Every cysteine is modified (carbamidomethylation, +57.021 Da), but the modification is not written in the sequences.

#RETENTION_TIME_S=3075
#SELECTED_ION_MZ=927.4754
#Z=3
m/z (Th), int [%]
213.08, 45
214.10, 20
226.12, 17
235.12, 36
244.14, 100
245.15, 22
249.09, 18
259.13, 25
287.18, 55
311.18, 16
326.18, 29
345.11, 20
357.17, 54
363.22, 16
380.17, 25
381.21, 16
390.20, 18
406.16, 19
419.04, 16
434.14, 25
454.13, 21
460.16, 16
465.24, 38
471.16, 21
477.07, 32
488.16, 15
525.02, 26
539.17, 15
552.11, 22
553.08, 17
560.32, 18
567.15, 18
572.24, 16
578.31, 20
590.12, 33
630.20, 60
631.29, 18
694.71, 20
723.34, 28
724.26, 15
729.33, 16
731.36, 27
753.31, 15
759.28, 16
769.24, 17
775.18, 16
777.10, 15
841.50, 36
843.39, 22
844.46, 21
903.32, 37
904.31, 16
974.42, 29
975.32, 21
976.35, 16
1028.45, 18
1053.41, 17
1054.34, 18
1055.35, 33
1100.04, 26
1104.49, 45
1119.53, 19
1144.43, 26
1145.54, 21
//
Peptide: TAAHTIQPDIAFGVDVGIAGDTPGISEK 0.90
Molecular formula: C122H194N32O42 | Mass error: +0.6 ppm | Backbone bonds with an ion: 12 of 27 | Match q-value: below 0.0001 | Taxon: Bacillus subtilis | Precursor neutral mass: 2779.404 Da | Stretches of unproven order: T1-A3, H4-Q7, P8-I10, F12-G13, V14-D15, G17-I18, G20-D21, P23-I25, S26-K28
Fragment annotation:
b3 244.14
y6 630.20
y9 903.32
y10 974.42
b7 723.34
y7 731.36
b10²⁺ 525.02
y12 1144.43
y2-NH3 259.13
y12 iso1 1145.54
y10 iso1 975.32
y3-H2O 345.11
b11 1119.53
y6 iso1 631.29
b11²⁺ 560.32
b3-H2O 226.12
b15²⁺ 769.24
y9 iso1 904.31
y15²⁺ 729.33
y3 363.22
b7 iso1 724.26

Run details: Sampled organism(s): Bacillus subtilis subsp. subtilis NCIB 3610 = ATCC 6051 = DSM 10. For digestion, trypsin was used. Fragmentation | HCD. Low-resolution MS/MS; allow 0.5 m/z on fragment masses.